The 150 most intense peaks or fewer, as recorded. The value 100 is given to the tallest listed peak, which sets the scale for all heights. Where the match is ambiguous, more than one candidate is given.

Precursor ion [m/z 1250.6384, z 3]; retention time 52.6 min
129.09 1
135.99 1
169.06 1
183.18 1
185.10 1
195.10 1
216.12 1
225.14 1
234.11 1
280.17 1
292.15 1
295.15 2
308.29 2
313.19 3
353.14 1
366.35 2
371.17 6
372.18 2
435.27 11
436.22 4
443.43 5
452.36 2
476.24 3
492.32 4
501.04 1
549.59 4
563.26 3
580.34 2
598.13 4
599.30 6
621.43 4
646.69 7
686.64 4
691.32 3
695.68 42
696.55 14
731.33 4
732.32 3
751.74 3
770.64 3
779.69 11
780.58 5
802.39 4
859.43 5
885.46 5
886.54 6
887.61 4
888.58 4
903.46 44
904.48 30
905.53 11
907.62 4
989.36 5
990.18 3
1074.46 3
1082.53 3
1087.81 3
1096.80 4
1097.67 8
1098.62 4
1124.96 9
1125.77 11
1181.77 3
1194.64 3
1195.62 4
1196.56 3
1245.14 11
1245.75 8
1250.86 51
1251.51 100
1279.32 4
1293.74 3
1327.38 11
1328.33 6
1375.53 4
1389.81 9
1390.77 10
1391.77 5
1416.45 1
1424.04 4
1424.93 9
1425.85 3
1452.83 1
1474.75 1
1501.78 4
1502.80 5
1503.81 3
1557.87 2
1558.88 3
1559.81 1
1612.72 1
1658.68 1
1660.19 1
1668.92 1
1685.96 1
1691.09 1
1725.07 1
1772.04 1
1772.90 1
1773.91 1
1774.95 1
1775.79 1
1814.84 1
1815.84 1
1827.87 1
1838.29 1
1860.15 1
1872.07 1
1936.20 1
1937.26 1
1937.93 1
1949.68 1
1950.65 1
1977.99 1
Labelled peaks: {"234.11": "y2", "371.17": "y3", "621.43": "y5", "1082.53": "y10", "1195.62": "y11", "1389.81": "y13", "695.68": "y13^2", "1557.87": "y15", "779.69": "y15^2", "1124.96": "y21^2", "1181.77": "y22^2", "1327.38": "y25^2", "1375.53": "y26^2", "1424.04": "y27^2", "1474.75": "y28^2", "435.27": "b3", "731.33": "b6", "366.35": "b6^2", "802.39": "b7", "903.46": "b8", "452.36": "b8^2", "501.04": "b9^2", "1097.67": "b10", "549.59": "b10^2", "1194.64": "b11", "598.13": "b11^2", "1501.78": "b14", "751.74": "b14^2", "1685.96": "b16", "907.62": "b17^2", "989.36": "b18^2", "216.12": "y2-18", "886.54": "b8-17", "443.43": "b8-18^2", "292.15": "a2", "372.18": "y3 iso1", "436.22": "b3 iso1", "904.48": "b8 iso1", "1098.62": "b10 iso1", "1196.56": "y11 iso1", "1390.77": "y13 iso1"}
ID: RYDPAQATPPPPPLPSQYSQ[Deamidated]PAPPLSSSSLHIHSK (weak) / RYDPAQATPPPPPLPSQ[Deamidated]YSQPAPPLSSSSLHIHSK (very weak)

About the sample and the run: Sample species: Mus musculus. Conditions of this sample: strain: TX1072 female embryonic stem cell line or derived clone; material: embryonic stem cell nuclear extract; extract: anti-FLAG immunoprecipitation, on-bead digest. The digest was prepared with trypsin. MS/MS on Orbitrap Fusion, fragmentation by HCD. Fragment m/z values are accurate only to about 0.5.